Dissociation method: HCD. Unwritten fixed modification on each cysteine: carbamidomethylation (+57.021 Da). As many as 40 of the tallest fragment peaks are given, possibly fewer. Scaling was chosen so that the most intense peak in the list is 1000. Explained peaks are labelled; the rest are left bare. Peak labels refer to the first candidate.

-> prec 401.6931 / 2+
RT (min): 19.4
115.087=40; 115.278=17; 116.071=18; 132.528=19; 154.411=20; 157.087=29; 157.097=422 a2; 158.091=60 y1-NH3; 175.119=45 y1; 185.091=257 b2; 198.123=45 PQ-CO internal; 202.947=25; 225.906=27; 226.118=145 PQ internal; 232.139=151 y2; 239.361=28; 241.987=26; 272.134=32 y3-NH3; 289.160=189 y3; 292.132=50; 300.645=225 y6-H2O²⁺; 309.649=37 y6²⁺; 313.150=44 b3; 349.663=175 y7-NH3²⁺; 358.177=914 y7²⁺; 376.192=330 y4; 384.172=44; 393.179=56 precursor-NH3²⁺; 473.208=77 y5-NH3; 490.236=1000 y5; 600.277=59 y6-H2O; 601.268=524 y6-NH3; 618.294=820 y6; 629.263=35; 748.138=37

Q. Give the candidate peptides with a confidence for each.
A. SPQNSGGR (firm, 99%)

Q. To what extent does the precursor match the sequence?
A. The deviation from the calculated m/z of 401.6937 is -1.6 ppm.

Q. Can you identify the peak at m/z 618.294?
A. m/z 618.294: y6, the last 6 residues (QNSGGR), charge 1+.

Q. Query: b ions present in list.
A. b2 and b3.

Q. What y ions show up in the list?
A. y1, y2, y3, y4, y5, y6 and y7.